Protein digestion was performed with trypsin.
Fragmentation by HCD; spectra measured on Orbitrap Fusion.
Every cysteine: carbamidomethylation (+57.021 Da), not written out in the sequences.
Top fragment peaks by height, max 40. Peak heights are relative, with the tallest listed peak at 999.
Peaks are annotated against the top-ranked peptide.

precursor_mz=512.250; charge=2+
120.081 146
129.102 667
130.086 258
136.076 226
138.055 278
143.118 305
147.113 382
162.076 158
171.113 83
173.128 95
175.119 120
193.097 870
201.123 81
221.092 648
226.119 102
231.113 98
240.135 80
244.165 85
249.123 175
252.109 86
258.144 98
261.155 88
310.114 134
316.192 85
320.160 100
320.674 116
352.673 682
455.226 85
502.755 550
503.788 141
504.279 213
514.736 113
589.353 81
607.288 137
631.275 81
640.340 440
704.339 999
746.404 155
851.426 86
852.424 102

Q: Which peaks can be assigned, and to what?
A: 147.113 y1 +K | 261.155 y2 +N | 607.288 y5 +AQM[Oxidation] | 704.339 y6 +P | 352.673 y6++ | 221.092 b2 +GY | 320.160 b3 +V | 129.102 y1-H2O | 130.086 y1-NH3 | 640.340 y6-CH4SO | 320.674 y6-CH4SO++ | 193.097 a2 | 136.076 immonium Y

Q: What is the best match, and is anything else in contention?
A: GYVPAQM[Oxidation]NK (almost certain, 99%)

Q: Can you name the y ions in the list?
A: y1, y2, y5 and y6.

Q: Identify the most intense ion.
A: m/z 704.339 is assigned as y6, that is, the last 6 residues (PAQMNK), charge 1+.

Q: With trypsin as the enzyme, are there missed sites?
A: Missed sites: 0.

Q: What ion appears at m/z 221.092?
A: It is b2 at m/z 221.092: the first 2 residues (GY), charge 1+.